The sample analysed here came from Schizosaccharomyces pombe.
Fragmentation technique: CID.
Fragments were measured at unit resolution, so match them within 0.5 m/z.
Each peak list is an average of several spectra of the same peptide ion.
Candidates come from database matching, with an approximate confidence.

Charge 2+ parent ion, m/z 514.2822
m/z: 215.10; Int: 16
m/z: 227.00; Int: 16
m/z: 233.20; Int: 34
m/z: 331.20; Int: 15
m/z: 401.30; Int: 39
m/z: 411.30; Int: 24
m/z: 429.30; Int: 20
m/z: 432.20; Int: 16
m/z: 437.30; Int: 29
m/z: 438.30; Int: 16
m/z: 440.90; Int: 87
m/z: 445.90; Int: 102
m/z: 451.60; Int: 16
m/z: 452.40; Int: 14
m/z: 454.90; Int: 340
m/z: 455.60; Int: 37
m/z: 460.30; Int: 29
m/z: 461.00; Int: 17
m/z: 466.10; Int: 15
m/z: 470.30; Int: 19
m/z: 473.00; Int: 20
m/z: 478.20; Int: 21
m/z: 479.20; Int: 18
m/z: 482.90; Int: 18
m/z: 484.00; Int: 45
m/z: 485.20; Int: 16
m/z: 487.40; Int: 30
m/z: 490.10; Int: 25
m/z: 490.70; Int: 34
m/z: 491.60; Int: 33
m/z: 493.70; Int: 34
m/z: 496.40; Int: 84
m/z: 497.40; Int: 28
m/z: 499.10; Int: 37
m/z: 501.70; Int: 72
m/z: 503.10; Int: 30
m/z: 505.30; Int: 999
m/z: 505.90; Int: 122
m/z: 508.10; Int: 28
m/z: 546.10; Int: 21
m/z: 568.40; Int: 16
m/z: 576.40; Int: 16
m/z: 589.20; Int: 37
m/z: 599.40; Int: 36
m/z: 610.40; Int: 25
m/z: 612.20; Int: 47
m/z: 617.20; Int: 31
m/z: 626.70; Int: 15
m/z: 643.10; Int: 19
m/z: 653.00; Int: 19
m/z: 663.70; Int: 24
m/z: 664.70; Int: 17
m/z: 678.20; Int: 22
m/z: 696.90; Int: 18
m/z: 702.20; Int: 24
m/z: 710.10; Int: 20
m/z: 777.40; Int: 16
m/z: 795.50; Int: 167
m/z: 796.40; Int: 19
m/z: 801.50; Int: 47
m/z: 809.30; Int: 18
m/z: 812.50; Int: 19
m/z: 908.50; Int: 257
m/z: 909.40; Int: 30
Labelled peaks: y2 at 233.20, y4-H2O at 411.30, y4 at 429.30, b8-H2O 2+ at 445.90, b8 2+ at 454.90, parent-H2O 2+ at 505.30, b5 at 599.40, b7 at 795.50, b7 13C at 796.40, b8 at 908.50, b8 13C at 909.40
Peptide matches:
1. SQVHFPVLT 0.98
Mods: none
Cleavages seen: 3 of 8
From protein: Tyrosine-protein phosphatase 1 (pyp1, P27574)
Position in protein: 542-550
Order not fixed by the main ion series: S1-F5, P6-V7